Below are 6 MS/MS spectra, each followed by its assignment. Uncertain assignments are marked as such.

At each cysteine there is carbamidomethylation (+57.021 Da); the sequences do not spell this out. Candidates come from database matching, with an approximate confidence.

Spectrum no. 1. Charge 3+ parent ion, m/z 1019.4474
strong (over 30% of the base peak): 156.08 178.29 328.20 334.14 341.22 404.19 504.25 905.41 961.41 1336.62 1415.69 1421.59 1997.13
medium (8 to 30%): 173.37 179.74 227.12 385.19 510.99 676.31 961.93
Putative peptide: ADFAVVAGDEASPTTGGSSGENEGTAGSAGPCK selected as M+2
Probability correct: 0.60
Competing matches: none
Neutral mass: 3055.320 Da (M+2 peak)
What each peak is: 341.22 AVVA internal | 404.19 y3 | 504.25 b5 | 676.31 y7 | 905.41 y10 | 961.41 y21²⁺ | 1421.59 y15

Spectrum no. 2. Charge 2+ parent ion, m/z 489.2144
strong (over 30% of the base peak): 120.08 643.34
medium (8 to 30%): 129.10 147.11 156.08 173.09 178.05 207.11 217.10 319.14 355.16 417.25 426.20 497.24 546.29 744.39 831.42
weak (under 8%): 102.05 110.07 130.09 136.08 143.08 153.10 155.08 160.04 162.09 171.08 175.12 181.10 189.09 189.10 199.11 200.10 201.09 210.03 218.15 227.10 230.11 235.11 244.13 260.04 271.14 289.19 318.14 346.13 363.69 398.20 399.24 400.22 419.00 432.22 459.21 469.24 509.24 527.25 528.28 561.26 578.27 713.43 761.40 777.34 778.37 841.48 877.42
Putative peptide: AESEELYH
Probability correct: 0.75
Competing matches: none
Neutral mass: 976.414 Da
What each peak is: 102.05 imm E | 110.07 imm H | 136.08 imm Y | 156.08 y1 | 173.09 a2 | 201.09 b2 | 319.14 y2 | 432.22 y3 | 561.26 y4 | 777.34 y6

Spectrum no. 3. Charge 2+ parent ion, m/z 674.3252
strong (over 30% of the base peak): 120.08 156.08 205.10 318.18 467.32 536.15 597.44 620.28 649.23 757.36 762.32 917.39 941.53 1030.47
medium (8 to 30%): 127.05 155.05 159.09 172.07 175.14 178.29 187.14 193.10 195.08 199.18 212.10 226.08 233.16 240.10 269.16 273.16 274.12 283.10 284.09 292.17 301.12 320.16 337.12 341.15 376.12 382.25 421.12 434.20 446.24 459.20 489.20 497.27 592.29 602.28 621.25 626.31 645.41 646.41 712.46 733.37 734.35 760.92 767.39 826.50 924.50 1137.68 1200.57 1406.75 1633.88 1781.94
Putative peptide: FGIICMEDLIH
Probability correct: 0.99
Competing matches: none
PTMs: only the fixed ones; Error: -0.3 ppm; Bonds covered: 10 of 10; Neutral mass: 1346.636 Da
What each peak is: 120.08 imm F | 156.08 y1 | 205.10 b2 | 269.16 y2 | 318.18 b3 | 376.12 MED internal | 382.25 y3 | 421.12 CME internal | 459.20 y7²⁺ | 489.20 MEDL internal | 497.27 y4 | 536.15 CMED internal | 626.31 y5 | 757.36 y6 | 917.39 y7 | 1030.47 y8 | 1200.57 y10

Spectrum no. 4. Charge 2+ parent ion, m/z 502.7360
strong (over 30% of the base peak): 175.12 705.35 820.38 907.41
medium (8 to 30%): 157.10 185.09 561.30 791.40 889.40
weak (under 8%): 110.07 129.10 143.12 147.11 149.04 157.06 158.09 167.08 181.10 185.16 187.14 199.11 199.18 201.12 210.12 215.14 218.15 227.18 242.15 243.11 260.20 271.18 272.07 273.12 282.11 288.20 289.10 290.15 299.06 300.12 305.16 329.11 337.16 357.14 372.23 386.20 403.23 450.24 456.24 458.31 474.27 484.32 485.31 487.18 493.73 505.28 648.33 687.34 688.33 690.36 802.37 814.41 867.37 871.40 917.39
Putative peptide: PSDGSSALDR
Probability correct: 0.99
Competing matches: none
PTMs: none; Error: +0.4 ppm; Bonds covered: 9 of 9; Neutral mass: 1003.457 Da
What each peak is: 157.10 a2 | 158.09 y1-NH3 | 167.08 b2-H2O | 175.12 y1 | 185.09 b2 | 273.12 y2-NH3 | 282.11 b3-H2O | 290.15 y2 | 300.12 b3 | 357.14 b4 | 386.20 y3-NH3 | 403.23 y3 | 474.27 y4 | 493.73 p-H2O²⁺ | 561.30 y5 | 648.33 y6 | 687.34 y7-H2O | 688.33 y7-NH3 | 705.35 y7 | 802.37 y8-H2O | 820.38 y8 | 889.40 y9-H2O | 907.41 y9

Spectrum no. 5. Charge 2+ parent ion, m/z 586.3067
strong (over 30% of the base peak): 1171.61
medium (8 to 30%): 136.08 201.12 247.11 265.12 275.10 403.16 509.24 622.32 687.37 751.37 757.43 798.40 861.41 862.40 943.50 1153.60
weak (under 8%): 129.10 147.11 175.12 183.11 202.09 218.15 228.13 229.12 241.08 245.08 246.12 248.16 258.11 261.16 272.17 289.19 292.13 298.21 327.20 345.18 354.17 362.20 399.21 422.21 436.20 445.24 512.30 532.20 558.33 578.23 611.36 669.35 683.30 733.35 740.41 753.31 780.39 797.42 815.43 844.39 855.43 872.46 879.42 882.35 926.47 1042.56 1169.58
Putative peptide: EVADEVTRPR
Probability correct: 0.90
Competing matches: none
PTMs: none; Error: -0.4 ppm; Bonds covered: 6 of 9; Neutral mass: 1170.599 Da
What each peak is: 175.12 y1 | 201.12 a2 | 229.12 b2 | 272.17 y2 | 512.30 y4-NH3 | 611.36 y5-NH3 | 740.41 y6-NH3 | 757.43 y6 | 855.43 y7-NH3 | 872.46 y7 | 926.47 y8-NH3 | 943.50 y8 | 1042.56 y9 | 1171.61 p

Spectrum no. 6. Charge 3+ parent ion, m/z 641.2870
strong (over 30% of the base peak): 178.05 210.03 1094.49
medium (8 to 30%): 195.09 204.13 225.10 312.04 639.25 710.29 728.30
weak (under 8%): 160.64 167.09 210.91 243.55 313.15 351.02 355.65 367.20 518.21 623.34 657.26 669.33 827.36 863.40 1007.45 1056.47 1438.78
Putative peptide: HGSSSGGSAVSGSGHSNTYGK selected as M+1
Probability correct: 0.90
Competing matches: none
PTMs: none; Bonds covered: 9 of 20; Neutral mass: 1920.839 Da (M+1 peak)
What each peak is: 167.09 a2 | 195.09 b2 | 204.13 y2 | 225.10 HS internal | 355.65 b9-H2O²⁺ | 367.20 y3 | 639.25 b8-H2O | 657.26 b8 | 669.33 y6 | 710.29 b9-H2O | 728.30 b9 | 827.36 b10 | 863.40 y8 | 1007.45 y10 | 1094.49 y11

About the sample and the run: Taxon: Mus musculus. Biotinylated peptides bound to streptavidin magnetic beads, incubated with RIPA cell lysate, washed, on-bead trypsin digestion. The protease used was trypsin. The mass spectrometer used for acquisition was Orbitrap Fusion Lumos. Note that fragments of known charge are reported as if singly charged.